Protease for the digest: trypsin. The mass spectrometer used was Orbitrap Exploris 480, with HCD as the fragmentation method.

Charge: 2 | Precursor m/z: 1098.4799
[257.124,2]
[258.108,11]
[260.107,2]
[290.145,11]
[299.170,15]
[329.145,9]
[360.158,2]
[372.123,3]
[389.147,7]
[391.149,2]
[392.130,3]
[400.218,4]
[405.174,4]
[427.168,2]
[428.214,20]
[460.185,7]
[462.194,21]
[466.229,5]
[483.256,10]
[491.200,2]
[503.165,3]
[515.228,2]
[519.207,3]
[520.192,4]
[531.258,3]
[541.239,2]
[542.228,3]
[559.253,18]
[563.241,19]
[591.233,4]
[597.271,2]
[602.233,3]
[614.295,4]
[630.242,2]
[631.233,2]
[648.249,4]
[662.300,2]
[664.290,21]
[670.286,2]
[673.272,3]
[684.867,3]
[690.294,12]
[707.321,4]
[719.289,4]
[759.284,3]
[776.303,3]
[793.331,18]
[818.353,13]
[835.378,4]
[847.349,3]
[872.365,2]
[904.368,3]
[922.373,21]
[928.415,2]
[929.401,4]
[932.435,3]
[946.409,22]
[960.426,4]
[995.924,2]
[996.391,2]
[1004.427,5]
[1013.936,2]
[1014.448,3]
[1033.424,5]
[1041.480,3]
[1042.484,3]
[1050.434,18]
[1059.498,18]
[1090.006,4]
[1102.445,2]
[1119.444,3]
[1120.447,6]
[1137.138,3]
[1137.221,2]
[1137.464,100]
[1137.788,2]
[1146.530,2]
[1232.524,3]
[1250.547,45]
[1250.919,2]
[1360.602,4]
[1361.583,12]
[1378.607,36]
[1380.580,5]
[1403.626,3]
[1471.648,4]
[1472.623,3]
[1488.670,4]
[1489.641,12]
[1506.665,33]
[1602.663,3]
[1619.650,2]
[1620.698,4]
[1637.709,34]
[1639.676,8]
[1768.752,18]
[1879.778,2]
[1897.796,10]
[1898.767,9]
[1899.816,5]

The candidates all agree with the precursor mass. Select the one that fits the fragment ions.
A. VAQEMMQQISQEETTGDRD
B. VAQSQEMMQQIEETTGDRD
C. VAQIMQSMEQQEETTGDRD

Answer: A, VAQEMMQQISQEETTGDRD. Count of matched b and y ions: 24 for A, 11 for B and 12 for C.

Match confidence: 99%
Labelled peaks: 290.15 y2; 405.17 y3; 462.19 y4; 563.24 y5; 664.29 y6; 793.33 y7; 922.37 y8; 1050.43 y9; 1137.46 y10; 1250.55 y11; 1378.61 y12; 1506.67 y13; 1637.71 y14; 1768.75 y15; 1897.80 y16; 299.17 b3; 428.21 b4; 559.25 b5; 690.29 b6; 818.35 b7; 946.41 b8; 1059.50 b9; 1146.53 b10; 1403.63 b12; 776.30 y7-17; 904.37 y8-18; 1119.44 y10-18; 1120.45 y10-17; 1360.60 y12-18; 1361.58 y12-17; 1489.64 y13-17; 1879.78 y16-18; 1004.43 y17-18^2+; 541.24 b5-18; 542.23 b5-17; 673.27 b6-17; 1041.48 b9-18; 400.22 a4; 531.26 a5; 662.30 a6; 257.12 int. QQ; 258.11 int. QE; 260.11 int. MQ; 329.15 int. AQE; 389.15 int. QEM; 391.15 int. MMQ; 392.13 int. EMM; 460.19 int. AQEM; 519.21 int. MMQQ; 520.19 int. QEMM